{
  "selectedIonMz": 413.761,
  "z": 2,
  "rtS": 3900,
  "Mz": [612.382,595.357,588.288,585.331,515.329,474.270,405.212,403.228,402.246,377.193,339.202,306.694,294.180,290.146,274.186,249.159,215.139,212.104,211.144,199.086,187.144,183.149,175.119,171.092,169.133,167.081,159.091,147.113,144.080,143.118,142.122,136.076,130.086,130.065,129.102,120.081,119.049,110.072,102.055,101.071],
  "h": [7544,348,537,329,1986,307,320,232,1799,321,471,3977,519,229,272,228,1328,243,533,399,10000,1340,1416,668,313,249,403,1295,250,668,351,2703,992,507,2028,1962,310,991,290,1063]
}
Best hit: TLPLQVR (prob. 0.99)
Modifications: none; Backbone bonds with an ion: 5 of 6; Order taken from the database: T1-L2
Annotated peaks: a2 at 187.144, y5 at 612.382, y5 2+ at 306.694, y4 at 515.329, y3 at 402.246, y1 at 175.119, int. LP-CO at 183.149, b2 at 215.139, immonium Q at 101.071, int. LP at 211.144, b3-H2O at 294.180, int. PLQ at 339.202, y5-NH3 at 595.357, y2 at 274.186

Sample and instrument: The sample is from Mus musculus. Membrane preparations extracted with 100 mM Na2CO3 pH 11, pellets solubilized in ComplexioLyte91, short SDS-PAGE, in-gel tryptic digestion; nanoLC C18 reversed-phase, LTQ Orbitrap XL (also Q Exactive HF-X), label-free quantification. Proteolysis: trypsin.